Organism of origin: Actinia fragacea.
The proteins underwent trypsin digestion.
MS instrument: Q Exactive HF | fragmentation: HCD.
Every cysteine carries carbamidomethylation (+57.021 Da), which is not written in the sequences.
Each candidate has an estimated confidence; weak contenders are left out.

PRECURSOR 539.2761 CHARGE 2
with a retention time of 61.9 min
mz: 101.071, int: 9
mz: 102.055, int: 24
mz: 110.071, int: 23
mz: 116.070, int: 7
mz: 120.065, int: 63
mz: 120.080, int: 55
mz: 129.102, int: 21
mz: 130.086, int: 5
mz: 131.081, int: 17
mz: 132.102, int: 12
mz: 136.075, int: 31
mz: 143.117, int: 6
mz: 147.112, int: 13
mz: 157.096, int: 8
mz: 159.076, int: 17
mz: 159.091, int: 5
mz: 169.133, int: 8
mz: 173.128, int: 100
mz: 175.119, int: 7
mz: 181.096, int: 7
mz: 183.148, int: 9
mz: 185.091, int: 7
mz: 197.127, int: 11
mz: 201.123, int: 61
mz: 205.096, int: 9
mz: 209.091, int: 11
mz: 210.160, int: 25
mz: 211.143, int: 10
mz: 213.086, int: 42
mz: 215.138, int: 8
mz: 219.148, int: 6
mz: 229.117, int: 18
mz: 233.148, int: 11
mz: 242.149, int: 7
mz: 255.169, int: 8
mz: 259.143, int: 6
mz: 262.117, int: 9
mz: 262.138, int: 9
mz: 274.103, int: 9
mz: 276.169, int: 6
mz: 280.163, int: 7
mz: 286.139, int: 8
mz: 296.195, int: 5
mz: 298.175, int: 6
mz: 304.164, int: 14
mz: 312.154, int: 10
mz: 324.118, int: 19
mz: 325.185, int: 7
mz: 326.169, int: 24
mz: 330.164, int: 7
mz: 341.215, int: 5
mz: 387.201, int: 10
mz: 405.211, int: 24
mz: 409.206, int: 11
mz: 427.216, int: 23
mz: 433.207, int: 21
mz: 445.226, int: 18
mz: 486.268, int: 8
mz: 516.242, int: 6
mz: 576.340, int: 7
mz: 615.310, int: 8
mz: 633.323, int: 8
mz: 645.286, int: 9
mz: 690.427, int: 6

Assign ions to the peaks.
102.055 y1-H2O, 120.065 y1, 120.080 F immonium, 129.102 internal GV-CO, 157.096 internal GV, 173.128 a2, 185.091 internal PD-CO, 201.123 b2, 205.096 internal FG, 213.086 internal PD, 215.138 y2-H2O, 229.117 internal VE, 233.148 y2, 286.139 internal GVE, 304.164 internal VFG, 326.169 internal VEP, 330.164 y3-H2O, 387.201 b4-H2O, 405.211 b4, 427.216 y4-H2O, 433.207 internal FGVE, 445.226 y4, 486.268 b5-H2O, 615.310 b6-H2O, 633.323 b6

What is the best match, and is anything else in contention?
TVFGVEPDLT
Reliability: high
Next best: n/a